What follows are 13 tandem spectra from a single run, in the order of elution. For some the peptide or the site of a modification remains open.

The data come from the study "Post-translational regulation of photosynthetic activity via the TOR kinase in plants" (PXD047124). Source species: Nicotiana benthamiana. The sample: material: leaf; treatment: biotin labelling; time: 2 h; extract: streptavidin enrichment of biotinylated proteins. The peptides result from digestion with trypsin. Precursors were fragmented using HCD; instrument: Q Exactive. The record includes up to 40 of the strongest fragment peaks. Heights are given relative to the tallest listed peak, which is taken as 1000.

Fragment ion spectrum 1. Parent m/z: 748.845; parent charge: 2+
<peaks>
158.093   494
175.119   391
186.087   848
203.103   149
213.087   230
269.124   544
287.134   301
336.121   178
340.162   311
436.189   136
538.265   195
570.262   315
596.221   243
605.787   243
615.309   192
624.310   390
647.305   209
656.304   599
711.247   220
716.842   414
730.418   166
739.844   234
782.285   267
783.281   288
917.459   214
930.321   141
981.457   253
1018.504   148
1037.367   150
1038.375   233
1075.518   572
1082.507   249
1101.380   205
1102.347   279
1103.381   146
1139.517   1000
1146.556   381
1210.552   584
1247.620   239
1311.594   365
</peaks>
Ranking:
- NATAGTC(cam)EEM(ox)IKR (prob. 99%)
Modified residues: carbamidomethylation on C7 and oxidation on M10 | Theoretical neutral mass: 1495.6759 Da | Bond coverage: 6 of 12 | Protein: Ribulose bisphosphate carboxylase large chain (rbcL, Q3C1J4) | Observed mass: 1495.675 Da
Peak assignments:
mz,ion
175.119,y1
981.457,y7
1082.507,y8
1139.517,y9
570.262,y9^2+
1210.552,y10
605.787,y10^2+
1311.594,y11
656.304,y11^2+
186.087,b2
287.134,b3
1018.504,y8-CH4SO
1075.518,y9-CH4SO
538.265,y9-CH4SO^2+
1146.556,y10-CH4SO
624.310,y11-CH4SO^2+
647.305,y11-H2O^2+
269.124,b3-H2O
340.162,b4-H2O
158.093,a2
716.842,p-CH4SO^2+
739.844,p-H2O^2+

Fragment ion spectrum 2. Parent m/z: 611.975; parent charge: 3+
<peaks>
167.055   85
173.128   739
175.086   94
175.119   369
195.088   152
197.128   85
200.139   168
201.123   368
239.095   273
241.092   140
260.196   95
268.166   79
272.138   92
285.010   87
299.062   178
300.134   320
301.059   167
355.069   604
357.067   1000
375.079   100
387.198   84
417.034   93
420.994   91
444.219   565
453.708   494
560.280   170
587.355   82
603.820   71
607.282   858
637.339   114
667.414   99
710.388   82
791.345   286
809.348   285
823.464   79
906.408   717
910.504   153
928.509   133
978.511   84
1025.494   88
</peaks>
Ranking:
- TVAKPVASSSPW(ox)YGPDR (prob. 75%)
Observed mass: 1832.903 Da
Peak assignments:
mz,ion
175.119,y1
387.198,y3
444.219,y4
607.282,y5
906.408,y7
453.708,y7^2+
201.123,b2
667.414,b7
928.509,b10
272.138,y2-H2O
791.345,y6-H2O
823.464,b9-H2O
910.504,b10-H2O
173.128,a2
197.128,internal PV
200.139,internal AK
268.166,internal PVA
300.134,internal PW(ox)

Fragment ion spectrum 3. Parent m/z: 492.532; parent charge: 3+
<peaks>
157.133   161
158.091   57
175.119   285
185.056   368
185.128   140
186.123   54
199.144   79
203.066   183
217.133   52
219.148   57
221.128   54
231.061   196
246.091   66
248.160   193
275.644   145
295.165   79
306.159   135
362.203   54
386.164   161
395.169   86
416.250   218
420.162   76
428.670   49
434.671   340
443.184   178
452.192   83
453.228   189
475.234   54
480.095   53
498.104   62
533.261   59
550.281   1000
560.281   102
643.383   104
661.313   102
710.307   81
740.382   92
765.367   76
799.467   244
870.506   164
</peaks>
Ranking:
- DDENVNSQPFMR with an aluminium ion in place of three protons (+23.958 Da) (unlocalised) (prob. 90%)
Observed mass: 1474.574 Da
Peak assignments:
mz,ion
175.119,y1
306.159,y2
453.228,y3
550.281,y4
275.644,y4^2+
765.367,y6
231.061,b2
498.104,b4
158.091,y1-NH3
661.313,y5-NH3
480.095,b4-H2O
203.066,a2

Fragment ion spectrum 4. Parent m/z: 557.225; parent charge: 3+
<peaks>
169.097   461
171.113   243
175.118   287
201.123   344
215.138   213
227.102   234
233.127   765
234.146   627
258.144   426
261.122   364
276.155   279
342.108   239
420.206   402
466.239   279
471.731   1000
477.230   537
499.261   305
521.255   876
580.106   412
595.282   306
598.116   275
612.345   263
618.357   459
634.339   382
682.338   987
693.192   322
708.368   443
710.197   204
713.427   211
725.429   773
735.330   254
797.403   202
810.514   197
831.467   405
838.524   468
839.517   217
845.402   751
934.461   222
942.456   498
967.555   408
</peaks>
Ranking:
- EGQNDIYYITGESK with an iron(III) ion in place of three protons (+52.911 Da); the site is not settled (prob. 40%)
Observed mass: 1668.653 Da
Peak assignments:
mz,ion
234.146,y2
420.206,y4
521.255,y5
634.339,y6
797.403,y7
710.197,b6
942.456,y8-H2O
471.731,y8-H2O^2+

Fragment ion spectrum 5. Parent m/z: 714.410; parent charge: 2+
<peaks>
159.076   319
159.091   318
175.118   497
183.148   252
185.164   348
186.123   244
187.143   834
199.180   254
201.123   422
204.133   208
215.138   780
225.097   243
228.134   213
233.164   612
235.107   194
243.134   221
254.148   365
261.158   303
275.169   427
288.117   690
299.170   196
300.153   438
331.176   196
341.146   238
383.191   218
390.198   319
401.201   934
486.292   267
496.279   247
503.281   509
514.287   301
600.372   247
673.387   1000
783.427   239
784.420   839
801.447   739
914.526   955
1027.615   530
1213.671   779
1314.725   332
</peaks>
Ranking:
- ITGELLQGILDAGK (prob. 75%)
Observed mass: 1426.805 Da
Peak assignments:
mz,ion
204.133,y2
275.169,y3
390.198,y4
503.281,y5
673.387,y7
801.447,y8
914.526,y9
1027.615,y10
1213.671,y12
1314.725,y13
215.138,b2
401.201,b4
514.287,b5
186.123,y2-H2O
783.427,y8-H2O
784.420,y8-NH3
254.148,b3-H2O
383.191,b4-H2O
496.279,b5-H2O
187.143,a2
486.292,a5
159.076,internal TG
243.134,internal EL
288.117,internal TGE
299.170,internal LQG
300.153,internal GEL

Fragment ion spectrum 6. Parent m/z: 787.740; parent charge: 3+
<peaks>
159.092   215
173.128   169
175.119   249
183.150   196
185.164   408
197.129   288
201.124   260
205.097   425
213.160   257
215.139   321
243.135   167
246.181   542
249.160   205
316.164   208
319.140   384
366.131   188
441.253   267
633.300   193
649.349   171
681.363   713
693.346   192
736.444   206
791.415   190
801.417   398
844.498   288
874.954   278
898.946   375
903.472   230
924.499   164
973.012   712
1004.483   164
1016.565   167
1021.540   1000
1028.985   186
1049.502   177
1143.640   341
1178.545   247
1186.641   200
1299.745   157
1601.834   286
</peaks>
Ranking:
- FGNPPVFPVVKEEESIETDVK via the M+1 peak (prob. 50%)
- FGNPPVFPVVKEEESVETEVK via the M+1 peak (prob. 45%)
Observed mass: 2360.198 Da (M+1 peak)
Peak assignments, taking the likeliest candidate:
mz,ion
246.181,y2
791.415,y7
1049.502,y9
1178.545,y10
1601.834,y14
801.417,y14^2+
874.954,y15^2+
973.012,y17^2+
1021.540,y18^2+
681.363,y18^3+
205.097,b2
319.140,b3
173.128,internal SI-CO
197.129,internal PV
201.124,internal SI
215.139,internal IE-CO
243.135,internal IE
441.253,internal PPVF

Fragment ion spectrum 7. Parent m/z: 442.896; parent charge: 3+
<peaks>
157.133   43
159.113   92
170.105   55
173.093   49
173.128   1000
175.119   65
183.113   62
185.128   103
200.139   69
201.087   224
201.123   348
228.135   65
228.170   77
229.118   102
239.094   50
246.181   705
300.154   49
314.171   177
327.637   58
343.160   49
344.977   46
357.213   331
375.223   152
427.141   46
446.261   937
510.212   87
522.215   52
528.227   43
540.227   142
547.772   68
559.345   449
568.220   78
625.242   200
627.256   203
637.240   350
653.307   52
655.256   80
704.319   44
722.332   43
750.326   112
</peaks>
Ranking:
- SLDLDSIIAEVK with an aluminium ion in place of three protons (+23.958 Da) (unlocalised) (prob. 90%)
Protein: Keratin, type II cytoskeletal 1 (KRT1, P04264) | Observed mass: 1325.666 Da
Peak assignments:
mz,ion
246.181,y2
375.223,y3
446.261,y4
559.345,y5
201.123,b2
568.220,b5
655.256,b6
228.170,y2-H2O
357.213,y3-H2O
183.113,b2-H2O
637.240,b6-H2O
750.326,b7-H2O
173.128,a2
540.227,a5
627.256,a6
157.133,internal IA-CO
173.093,internal AE-CO
185.128,internal IA
201.087,internal AE
229.118,internal LD
300.154,internal AEV
314.171,internal IAE

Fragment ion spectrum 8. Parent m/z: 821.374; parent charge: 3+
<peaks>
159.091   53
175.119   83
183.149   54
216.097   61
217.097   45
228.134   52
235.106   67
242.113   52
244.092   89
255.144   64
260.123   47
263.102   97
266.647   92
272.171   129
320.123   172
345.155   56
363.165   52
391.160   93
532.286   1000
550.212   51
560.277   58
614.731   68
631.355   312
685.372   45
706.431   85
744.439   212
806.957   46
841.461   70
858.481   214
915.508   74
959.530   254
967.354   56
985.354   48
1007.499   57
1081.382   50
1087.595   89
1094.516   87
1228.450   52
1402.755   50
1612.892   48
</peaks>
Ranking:
- FDGAINVDITEFQTNLVPYPR plus an iron(III) ion in place of three protons (+52.911 Da), site not determined (prob. 90%)
Observed mass: 2461.100 Da
Peak assignments:
mz,ion
175.119,y1
272.171,y2
532.286,y4
266.647,y4^2+
631.355,y5
744.439,y6
858.481,y7
959.530,y8
1087.595,y9
263.102,b2
320.123,b3
391.160,b4
255.144,y2-NH3
841.461,y7-NH3
235.106,a2
363.165,a4
216.097,internal TN
228.134,internal IN
244.092,internal DGA

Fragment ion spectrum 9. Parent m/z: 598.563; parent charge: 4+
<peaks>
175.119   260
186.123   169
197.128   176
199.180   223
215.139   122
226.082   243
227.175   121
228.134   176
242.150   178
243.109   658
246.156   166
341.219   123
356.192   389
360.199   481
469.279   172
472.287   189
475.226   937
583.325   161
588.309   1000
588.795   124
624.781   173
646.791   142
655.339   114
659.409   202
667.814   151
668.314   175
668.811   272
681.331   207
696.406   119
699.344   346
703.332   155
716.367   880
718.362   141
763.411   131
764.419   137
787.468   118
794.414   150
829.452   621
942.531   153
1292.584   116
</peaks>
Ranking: unassigned
Observed mass: 2390.223 Da

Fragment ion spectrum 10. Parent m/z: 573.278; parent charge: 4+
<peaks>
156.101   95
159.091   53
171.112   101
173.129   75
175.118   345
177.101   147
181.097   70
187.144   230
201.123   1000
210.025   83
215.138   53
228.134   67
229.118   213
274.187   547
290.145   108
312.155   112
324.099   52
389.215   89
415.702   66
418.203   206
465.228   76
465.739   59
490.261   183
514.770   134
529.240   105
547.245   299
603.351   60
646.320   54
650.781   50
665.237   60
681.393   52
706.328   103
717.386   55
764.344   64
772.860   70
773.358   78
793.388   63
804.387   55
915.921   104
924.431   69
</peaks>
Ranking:
- DITLGFVDLLRDDFVEQDR plus an aluminium ion in place of three protons (+23.958 Da), site not determined (prob. 90%)
Observed mass: 2289.083 Da
Peak assignments:
mz,ion
175.118,y1
290.145,y2
418.203,y3
547.245,y4
646.320,y5
793.388,y6
772.860,y12^2+
924.431,y15^2+
229.118,b2
529.240,y4-H2O
764.344,y12-NH3^2+
915.921,y15-NH3^2+
312.155,b3-H2O
201.123,a2
171.112,internal LG
187.144,internal IT-CO
215.138,internal IT
465.228,internal VD(al)LL
773.358,y12^2+ 13C

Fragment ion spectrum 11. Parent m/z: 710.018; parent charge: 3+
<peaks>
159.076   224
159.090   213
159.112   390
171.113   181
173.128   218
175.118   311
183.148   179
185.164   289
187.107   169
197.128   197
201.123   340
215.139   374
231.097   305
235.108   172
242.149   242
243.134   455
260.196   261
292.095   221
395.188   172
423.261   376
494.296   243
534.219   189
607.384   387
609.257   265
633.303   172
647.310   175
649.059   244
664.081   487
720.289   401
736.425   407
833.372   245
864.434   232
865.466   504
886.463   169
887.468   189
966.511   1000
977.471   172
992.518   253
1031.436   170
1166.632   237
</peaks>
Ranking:
- ADLEM(diox)QIESLTEELAYLK (prob. 80%)
Observed mass: 2127.032 Da
Peak assignments:
mz,ion
260.196,y2
423.261,y3
494.296,y4
607.384,y5
736.425,y6
865.466,y7
966.511,y8
1166.632,y10
720.289,b6
833.372,b7
1031.436,b9-H2O
159.076,a2

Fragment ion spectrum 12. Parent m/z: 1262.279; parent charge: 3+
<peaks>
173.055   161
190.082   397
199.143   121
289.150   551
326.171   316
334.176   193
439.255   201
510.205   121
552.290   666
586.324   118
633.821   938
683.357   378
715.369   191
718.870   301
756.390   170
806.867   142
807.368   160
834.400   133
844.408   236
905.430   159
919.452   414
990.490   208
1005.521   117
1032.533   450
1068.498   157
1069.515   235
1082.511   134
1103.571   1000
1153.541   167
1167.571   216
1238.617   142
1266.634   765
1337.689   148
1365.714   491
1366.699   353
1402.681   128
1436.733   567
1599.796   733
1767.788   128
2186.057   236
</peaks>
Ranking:
- VVGEKDQYIAYVAYPLDLFEEGSVTNM(ox)FTSIVGN (prob. 85%)
Modified residues: oxidation on M27 | Theoretical neutral mass: 3783.8230 Da | Bond coverage: 11 of 33 | Observed mass: 3783.815 Da
Peak assignments:
mz,ion
190.082,y2
289.150,y3
199.143,b2
756.390,b7
919.452,b8
1032.533,b9
1103.571,b10
552.290,b10^2+
1266.634,b11
633.821,b11^2+
1365.714,b12
683.357,b12^2+
1436.733,b13
718.870,b13^2+
1599.796,b14
173.055,y2-NH3
326.171,internal PLD
334.176,internal AYV
439.255,internal PLDL
586.324,internal PLDLF
715.369,internal PLDLFE

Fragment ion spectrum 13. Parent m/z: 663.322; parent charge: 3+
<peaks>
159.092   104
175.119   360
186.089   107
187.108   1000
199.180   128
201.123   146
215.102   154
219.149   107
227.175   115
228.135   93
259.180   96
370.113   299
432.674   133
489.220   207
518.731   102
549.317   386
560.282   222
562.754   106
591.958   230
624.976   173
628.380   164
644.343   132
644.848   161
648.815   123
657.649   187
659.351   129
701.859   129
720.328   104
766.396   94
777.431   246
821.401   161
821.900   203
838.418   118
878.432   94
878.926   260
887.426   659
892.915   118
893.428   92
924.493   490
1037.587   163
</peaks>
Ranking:
- DVNEQDVLLFIDNIFR and a potassium ion in place of a proton (+37.956 Da), position not fixed by the fragments (prob. 40%)
Observed mass: 1986.944 Da
Peak assignments:
mz,ion
175.119,y1
549.317,y4
777.431,y6
924.493,y7
1037.587,y8
701.859,y11^2+
887.426,y14^2+
591.958,y14^3+
624.976,y15^3+
215.102,b2
821.401,y13-H2O^2+
821.900,y13-NH3^2+
878.432,y14-H2O^2+
878.926,y14-NH3^2+
187.108,a2
657.649,p-NH3^3+
199.180,internal LL-CO
227.175,internal LL
228.135,internal NI